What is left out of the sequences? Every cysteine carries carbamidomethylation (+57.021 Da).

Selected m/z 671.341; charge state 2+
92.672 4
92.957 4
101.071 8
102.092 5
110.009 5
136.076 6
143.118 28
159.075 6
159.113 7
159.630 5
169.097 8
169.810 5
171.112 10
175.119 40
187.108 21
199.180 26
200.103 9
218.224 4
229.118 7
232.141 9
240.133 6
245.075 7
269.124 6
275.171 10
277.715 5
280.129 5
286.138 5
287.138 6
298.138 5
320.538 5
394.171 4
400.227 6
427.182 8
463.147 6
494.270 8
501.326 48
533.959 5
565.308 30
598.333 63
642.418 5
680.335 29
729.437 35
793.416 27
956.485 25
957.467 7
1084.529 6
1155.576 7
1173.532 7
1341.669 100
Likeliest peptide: VSAQYLDAYVGR 0.99
Modifications: none
Formula: C60H92N16O19
Calculated monoisotopic mass: 1340.6725 Da
Matched intensity: 48%
Bond coverage: 9 of 11
Protein: Replication factor A protein 3 (BJF96_g6173, A0A2J8EVL9)
Taxon: Verticillium dahliae
Observed mass: 1340.667 Da
Residues whose order the peaks leave open: V1-S2, Y9-V10
Ion assignments:
- Imm-Q, 101.071
- Imm-Y, 136.076
- a2, 159.113
- b2-H2O, 169.097
- y1, 175.119
- b2, 187.108
- y2, 232.141
- b3-H2O, 240.133
- y4, 494.270
- y5, 565.308
- y6, 680.335
- y7, 793.416
- y8, 956.485
- y9, 1084.529
- y10, 1155.576
- precursor, 1341.669

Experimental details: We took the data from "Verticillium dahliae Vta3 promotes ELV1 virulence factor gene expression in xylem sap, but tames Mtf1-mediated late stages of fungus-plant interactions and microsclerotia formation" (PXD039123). Sample: Verticillium dahliae JR2. Conditions of this sample: strain: JR2; material: mycelium; medium: potato dextrose medium; time: 5 days growth; extract: GFP-Trap pull-down eluate. Proteins were subjected to digestion with trypsin. Acquired on Q Exactive HF. The peak lists were processed by MaxQuant, which moves fragments of known charge to their 1+ m/z.